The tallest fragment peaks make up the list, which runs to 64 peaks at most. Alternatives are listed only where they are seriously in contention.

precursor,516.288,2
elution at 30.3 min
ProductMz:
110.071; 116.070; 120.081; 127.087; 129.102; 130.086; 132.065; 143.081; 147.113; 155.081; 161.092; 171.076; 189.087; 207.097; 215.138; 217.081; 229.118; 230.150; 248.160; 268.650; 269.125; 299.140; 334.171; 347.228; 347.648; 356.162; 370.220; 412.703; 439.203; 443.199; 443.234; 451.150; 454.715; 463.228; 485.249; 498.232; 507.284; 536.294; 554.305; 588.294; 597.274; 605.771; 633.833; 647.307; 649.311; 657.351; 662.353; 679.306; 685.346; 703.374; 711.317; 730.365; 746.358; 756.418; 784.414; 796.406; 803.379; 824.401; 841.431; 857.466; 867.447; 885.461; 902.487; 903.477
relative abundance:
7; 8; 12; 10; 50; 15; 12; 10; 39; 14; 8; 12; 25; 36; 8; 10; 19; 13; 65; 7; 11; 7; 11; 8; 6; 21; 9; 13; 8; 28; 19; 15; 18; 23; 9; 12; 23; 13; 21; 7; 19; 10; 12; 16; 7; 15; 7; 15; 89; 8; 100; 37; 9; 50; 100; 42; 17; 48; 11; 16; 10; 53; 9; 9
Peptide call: RVNPSMVTK, very strong, 99%
Modifications: none
Formula: C43H78N14O13S
Monoisotopic mass: 1030.5593 Da
From protein: WASH complex subunit 5 (WASHC5, Q12768)
Location: 573-581
Taxon: Homo sapiens
Observed mass: 1030.561 Da
What each peak is: [(129.102, "y1-H2O"), (130.086, "y1-NH3"), (147.113, "y1"), (230.150, "y2-H2O"), (248.160, "y2"), (268.650, "b5-H2O²⁺"), (334.171, "b6-H2O²⁺"), (347.228, "y3"), (370.220, "b3"), (443.234, "b8²⁺"), (507.284, "prec-H2O²⁺"), (536.294, "b5-H2O"), (554.305, "b5"), (657.351, "a6"), (662.353, "y6"), (685.346, "b6"), (756.418, "a7"), (784.414, "b7"), (857.466, "a8"), (867.447, "b8-H2O"), (885.461, "b8")]

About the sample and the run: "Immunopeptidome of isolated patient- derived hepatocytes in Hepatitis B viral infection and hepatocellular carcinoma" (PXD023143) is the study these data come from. Source organism: Homo sapiens. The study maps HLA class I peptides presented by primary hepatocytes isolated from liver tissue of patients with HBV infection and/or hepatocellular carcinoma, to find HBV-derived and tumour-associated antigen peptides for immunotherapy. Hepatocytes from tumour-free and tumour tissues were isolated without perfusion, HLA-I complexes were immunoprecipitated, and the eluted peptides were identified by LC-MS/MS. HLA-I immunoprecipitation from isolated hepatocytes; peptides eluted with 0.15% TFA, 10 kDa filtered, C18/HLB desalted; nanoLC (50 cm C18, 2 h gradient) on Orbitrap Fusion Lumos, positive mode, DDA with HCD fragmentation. Recorded for this sample: extract: HLA-I bound peptides (immunoprecipitation). No protease was added before measurement. Acquisition details: instrument Orbitrap Fusion Lumos, fragmentation HCD.